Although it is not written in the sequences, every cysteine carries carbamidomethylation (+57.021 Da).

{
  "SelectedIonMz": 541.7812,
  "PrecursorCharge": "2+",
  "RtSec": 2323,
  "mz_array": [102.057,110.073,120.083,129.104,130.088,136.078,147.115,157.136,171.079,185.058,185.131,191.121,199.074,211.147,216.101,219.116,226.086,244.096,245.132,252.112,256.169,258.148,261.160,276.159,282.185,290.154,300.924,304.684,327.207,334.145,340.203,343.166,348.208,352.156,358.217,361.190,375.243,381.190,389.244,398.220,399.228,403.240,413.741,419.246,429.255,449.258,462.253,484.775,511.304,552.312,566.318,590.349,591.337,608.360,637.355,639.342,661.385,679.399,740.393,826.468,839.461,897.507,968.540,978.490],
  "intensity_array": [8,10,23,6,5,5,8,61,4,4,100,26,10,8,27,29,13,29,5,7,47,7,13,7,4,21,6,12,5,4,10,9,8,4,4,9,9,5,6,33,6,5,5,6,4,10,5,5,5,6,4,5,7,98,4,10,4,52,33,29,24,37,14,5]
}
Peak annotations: 147.115 is y1 | 276.159 is y2 | 389.244 is y3 | 552.312 is y4 | 639.342 is y5 | 740.393 is y6 | 839.461 is y7 | 244.096 is b2 | 343.166 is b3 | 129.104 is y1-H2O | 130.088 is y1-NH3 | 258.148 is y2-H2O | 226.086 is b2-H2O | 216.101 is a2 | 102.057 is immonium E | 136.078 is immonium Y
Likeliest peptide: NEVTSYIEK - firm
Elemental formula: C47H75N11O18 | Calculated monoisotopic mass: 1081.5292 Da | Intensity explained: 20% | Precursor neutral mass: 1081.548 Da | Residues whose order the peaks leave open: N1-E2
Probable co-eluting peptide: LAAFAPLHNK, charge 2, m/z 541.32; its peaks: 185.131 is b2 | 256.169 is b3 | 261.160 is y2 | 398.220 is y3 | 403.240 is b4 | 511.304 is y4 | 608.360 is y5 | 679.399 is y6 | 826.468 is y7 | 897.507 is y8 | 968.540 is y9

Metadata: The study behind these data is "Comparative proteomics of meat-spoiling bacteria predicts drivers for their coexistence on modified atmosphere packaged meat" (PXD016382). Sample details: material: bacterial cells; medium: meat simulation medium; time: exponential growth phase. Digestion of the proteins employed trypsin. MS instrument: Q Exactive HF-X | fragmentation: HCD.